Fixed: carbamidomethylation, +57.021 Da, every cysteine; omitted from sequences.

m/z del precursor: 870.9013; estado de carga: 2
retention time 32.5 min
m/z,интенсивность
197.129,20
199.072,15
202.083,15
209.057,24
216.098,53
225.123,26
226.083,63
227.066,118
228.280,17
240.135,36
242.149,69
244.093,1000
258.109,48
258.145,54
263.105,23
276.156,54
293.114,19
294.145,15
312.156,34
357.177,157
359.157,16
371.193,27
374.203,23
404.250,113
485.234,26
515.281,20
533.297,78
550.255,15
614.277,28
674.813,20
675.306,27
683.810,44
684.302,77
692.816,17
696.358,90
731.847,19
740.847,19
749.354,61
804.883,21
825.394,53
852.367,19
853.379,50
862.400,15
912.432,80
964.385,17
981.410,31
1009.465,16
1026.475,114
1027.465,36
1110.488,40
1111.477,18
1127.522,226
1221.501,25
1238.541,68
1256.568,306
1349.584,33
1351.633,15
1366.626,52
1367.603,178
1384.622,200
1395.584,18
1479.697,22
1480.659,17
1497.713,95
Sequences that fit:
  DQIQETNSEYEKEK [secure]
Mods: none
Theoretical neutral mass: 1739.7850 Da
Mass error: +1.8 ppm
Intensity explained: 83%
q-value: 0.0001
Protein: Heat shock protein 60 (101741707, A0A8R2AFV9)
Measured neutral mass: 1739.788 Da
Interpreted peaks: internal-NS (202.083), a2 (216.098), b2-H2O (226.083), b2-NH3 (227.066), internal-QI (242.149), b2 (244.093), internal-QE (258.109), y2-H2O (258.145), y2 (276.156), internal-EY (293.114), b3 (357.177), internal-QET (359.157), internal-IQE (371.193), y3 (404.250), b4 (485.234), y4-H2O (515.281), y4 (533.297), internal-EYEK (550.255), b5 (614.277), y11-H2O++ (683.810), y11-NH3++ (684.302), y11++ (692.816), y5 (696.358), y12-NH3++ (740.847), y12++ (749.354), y6 (825.394), y7 (912.432), y8 (1026.475), y9-NH3 (1110.488), y9 (1127.522), y10 (1256.568), y11-NH3 (1367.603), y11 (1384.622), y12-H2O (1479.697), y12 (1497.713)

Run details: Sample origin: Bombyx mori. Sample conditions: material: whole animal; time: egg, freshly laid (white); stage: egg. Proteins were proteolysed with trypsin. The measurements used Orbitrap Exploris 480 as the mass spectrometer and HCD for fragmentation.